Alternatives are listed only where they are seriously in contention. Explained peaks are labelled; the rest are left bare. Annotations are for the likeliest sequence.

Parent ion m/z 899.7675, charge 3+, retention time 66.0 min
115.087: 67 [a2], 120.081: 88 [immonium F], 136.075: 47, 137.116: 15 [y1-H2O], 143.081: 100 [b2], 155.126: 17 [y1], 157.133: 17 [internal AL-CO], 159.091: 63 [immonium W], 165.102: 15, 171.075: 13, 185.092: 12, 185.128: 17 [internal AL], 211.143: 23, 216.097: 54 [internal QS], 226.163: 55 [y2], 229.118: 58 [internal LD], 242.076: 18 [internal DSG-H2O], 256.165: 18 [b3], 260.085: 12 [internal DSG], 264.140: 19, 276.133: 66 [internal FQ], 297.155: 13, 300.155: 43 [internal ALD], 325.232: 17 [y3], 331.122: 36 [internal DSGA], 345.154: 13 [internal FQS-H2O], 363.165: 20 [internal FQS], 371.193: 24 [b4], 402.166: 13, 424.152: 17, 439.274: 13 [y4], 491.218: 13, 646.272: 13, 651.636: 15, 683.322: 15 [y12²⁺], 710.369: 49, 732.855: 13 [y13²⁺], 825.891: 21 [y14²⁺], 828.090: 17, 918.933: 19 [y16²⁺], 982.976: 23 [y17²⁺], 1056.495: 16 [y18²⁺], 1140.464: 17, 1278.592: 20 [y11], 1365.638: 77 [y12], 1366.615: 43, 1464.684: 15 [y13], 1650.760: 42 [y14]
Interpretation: AALDSGAFQSVWVSTDHDEIENVAK(+8.01), probability 0.99
Modified residues: a heavy SILAC label on K25 | Chemical formula: C111[13C]6H177N29[15N]2O42 | Mass error: -0.1 ppm | Bonds covered: 14 of 24 | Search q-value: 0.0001 | Organism: Homo sapiens | Observed mass: 2696.281 Da | Stretches of unproven order: S5-A7, S10-V11, T15-E21

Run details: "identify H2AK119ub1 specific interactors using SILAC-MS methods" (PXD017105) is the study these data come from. Organism of origin: Homo sapiens. Protein cleavage by trypsin. Spectra were acquired by HCD fragmentation; the instrument was Q Exactive.